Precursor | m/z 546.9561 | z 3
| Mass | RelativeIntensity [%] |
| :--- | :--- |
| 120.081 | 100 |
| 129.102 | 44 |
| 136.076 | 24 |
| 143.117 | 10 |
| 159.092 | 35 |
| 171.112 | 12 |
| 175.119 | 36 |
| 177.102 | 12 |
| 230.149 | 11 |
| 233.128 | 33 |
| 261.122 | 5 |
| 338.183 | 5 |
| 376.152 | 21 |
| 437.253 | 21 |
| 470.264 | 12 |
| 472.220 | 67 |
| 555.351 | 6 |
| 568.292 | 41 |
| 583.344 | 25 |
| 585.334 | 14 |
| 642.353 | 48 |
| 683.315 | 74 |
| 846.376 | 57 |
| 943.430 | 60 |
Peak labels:
- 136.08: Y immonium
- 143.12: a2
- 171.11: b2
- 175.12: y1
- 233.13: internal-PY-CO
- 261.12: internal-PY
- 338.18: y2
- 376.15: internal-PYD
- 437.25: y3
- 472.22: y7++
- 555.35: a6
- 568.29: y4
- 583.34: b6
- 683.32: y5
- 846.38: y6
- 943.43: y7
Best candidate: IGLELGLPYDMVYR
Conf.: possible, 50%
Other contenders: LGLELGLPYDMVYR - possible, 50%
I/L variants: identical fragment masses.

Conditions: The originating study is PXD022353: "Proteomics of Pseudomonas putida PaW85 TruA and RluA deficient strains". Sample organism: Pseudomonas putida KT2440. Recorded for this sample: strain: PaW85 (KT2440 isogenic); material: whole cells; genotype: truA deletion; medium: M9 glucose + casamino acids; time: mid-log phase. Digested with trypsin. Recorded on LTQ Orbitrap XL.